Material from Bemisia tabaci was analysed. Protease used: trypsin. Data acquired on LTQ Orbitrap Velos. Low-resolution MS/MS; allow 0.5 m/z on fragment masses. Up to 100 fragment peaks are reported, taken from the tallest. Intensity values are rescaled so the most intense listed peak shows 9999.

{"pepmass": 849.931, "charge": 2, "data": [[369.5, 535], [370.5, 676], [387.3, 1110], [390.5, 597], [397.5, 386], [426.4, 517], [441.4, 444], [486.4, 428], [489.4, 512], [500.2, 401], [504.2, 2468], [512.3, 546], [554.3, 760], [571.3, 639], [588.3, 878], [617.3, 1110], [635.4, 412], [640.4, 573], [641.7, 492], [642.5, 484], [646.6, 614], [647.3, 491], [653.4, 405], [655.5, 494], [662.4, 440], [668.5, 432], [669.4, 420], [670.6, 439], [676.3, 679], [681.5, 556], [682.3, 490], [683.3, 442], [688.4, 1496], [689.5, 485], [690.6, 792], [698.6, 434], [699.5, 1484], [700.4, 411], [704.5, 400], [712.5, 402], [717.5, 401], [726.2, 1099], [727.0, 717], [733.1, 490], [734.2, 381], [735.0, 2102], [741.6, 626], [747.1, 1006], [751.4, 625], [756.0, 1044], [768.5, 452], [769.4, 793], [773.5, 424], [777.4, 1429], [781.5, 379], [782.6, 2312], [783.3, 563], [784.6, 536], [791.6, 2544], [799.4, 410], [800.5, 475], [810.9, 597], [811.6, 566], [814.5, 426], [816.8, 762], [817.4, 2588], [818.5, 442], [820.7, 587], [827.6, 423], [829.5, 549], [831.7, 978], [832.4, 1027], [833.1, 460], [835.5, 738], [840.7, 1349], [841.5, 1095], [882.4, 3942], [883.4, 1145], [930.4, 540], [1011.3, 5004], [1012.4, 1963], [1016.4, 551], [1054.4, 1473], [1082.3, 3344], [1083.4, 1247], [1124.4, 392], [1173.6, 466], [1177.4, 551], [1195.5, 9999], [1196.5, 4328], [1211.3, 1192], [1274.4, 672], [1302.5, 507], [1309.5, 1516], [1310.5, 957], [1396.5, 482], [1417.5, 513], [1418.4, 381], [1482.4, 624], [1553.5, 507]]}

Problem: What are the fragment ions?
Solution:
| m/z | ion |
|---|---|
| 504.2 | y6 |
| 617.3 | y7 |
| 688.4 | y8 |
| 817.4 | y9 |
| 930.4 | y10 |
| 1302.5 | y13 |
| 1417.5 | y14 |
| 512.3 | b5 |
| 640.4 | b6 |
| 769.4 | b7 |
| 882.4 | b8 |
| 1011.3 | b9 |
| 1082.3 | b10 |
| 1195.5 | b11 |
| 1309.5 | b12 |
| 1396.5 | b13 |
| 756.0 | b15(2+) |
| 791.6 | b16(2+) |
| 751.4 | b7-H2O |
| 1054.4 | a10 |
| 840.7 | precursor-H2O(2+) |
| 689.5 | y8 M+1 |
| 818.5 | y9 M+1 |
| 883.4 | b8 M+1 |
| 1012.4 | b9 M+1 |
| 1083.4 | b10 M+1 |
| 1196.5 | b11 M+1 |
| 1310.5 | b12 M+1 |
| 1418.4 | y14 M+1 |

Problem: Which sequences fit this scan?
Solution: APIDDKEIEAINSGGAV, 99%

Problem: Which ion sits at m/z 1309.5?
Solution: You are looking at b12 at m/z 1309.5, which corresponds to the first 12 residues (APIDDKEIEAIN), charge 1+.

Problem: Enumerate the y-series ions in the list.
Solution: y6, y7, y8, y9, y10, y13 and y14.

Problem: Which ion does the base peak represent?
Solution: m/z 1195.5, ion b11, the first 11 residues (APIDDKEIEAI), charge 1+.

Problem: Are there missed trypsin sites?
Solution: 1 found, after K6.